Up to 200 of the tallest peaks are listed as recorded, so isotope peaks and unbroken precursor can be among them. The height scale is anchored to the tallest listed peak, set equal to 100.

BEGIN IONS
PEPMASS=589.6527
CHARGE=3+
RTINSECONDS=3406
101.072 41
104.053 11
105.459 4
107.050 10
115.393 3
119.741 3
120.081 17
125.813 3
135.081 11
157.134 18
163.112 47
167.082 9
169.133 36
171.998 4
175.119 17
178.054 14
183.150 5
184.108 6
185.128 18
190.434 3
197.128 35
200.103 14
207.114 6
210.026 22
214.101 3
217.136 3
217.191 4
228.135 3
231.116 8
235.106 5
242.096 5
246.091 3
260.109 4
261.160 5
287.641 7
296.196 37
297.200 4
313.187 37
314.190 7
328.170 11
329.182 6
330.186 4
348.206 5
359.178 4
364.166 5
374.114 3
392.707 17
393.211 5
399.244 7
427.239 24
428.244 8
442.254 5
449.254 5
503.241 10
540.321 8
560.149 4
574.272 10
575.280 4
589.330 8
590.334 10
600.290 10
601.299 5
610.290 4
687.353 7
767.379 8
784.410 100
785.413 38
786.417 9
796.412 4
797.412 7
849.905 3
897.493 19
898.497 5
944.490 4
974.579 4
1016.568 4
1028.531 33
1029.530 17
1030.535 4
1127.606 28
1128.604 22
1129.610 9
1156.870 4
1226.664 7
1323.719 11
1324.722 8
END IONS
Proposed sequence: IAQMPVVMIPIHFDR
Reliability: confident
Also possible: n/a
PTMs: none
Formula: C81H131N21O19S2
Calculated mass: 1765.9372 Da
Share of listed intensity explained: 71%
Bonds covered: 11 of 14
Peak assignments: 101.072 (immonium Q), 104.053 (immonium M), 120.081 (immonium F), 157.134 (a2), 169.133 (int PV-CO), 175.119 (y1), 185.128 (b2), 197.128 (int PV), 200.103 (int AQ), 231.116 (int VM), 287.641 (y4++), 296.196 (int PVV), 297.200 (int PVV isotope), 313.187 (b3), 314.190 (b3 isotope), 328.170 (int MPV), 330.186 (int VVM), 392.707 (y6++), 393.211 (y6++ isotope), 427.239 (int MPVV), 428.244 (int MPVV isotope), 449.254 (y7++), 540.321 (int PVVMI), 574.272 (y4), 575.280 (y4 isotope), 687.353 (y5), 767.379 (y6-NH3), 784.410 (y6), 785.413 (y6 isotope), 786.417 (y6 2nd isotope), 897.493 (y7), 898.497 (y7 isotope), 1028.531 (y8), 1029.530 (y8 isotope), 1030.535 (y8 2nd isotope), 1127.606 (y9), 1128.604 (y9 isotope), 1129.610 (y9 2nd isotope), 1226.664 (y10), 1323.719 (y11), 1324.722 (y11 isotope)

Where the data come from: The enzyme used for digestion was trypsin. Fragment spectra were generated by HCD and measured on Q Exactive.